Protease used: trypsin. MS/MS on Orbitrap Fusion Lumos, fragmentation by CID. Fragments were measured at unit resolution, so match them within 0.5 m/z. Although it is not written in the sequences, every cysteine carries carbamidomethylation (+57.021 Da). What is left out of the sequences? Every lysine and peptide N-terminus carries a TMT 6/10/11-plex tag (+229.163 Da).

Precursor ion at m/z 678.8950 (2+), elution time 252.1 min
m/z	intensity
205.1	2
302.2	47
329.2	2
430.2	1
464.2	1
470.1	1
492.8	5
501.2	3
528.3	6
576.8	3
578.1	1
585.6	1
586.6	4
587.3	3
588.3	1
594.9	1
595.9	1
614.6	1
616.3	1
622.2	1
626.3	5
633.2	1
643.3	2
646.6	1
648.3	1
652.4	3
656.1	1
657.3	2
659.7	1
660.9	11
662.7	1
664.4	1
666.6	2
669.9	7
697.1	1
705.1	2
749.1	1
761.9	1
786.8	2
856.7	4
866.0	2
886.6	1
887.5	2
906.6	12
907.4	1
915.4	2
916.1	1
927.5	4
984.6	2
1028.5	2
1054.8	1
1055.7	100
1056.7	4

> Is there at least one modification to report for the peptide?
No.

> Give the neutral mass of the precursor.
Neutral mass = 2 × (m/z − 1.00728) = 1355.775 Da.

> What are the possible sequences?
VPLIGFAGAPW - confident, 99%

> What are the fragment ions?
302.2,y2 +PW
501.2,y5 +AGA
1028.5,y10
652.4,b4
856.7,b6 +GF
927.5,b7 +A
1055.7,b9 +GA
669.9,prec-18^2+
1056.7,b9 M+1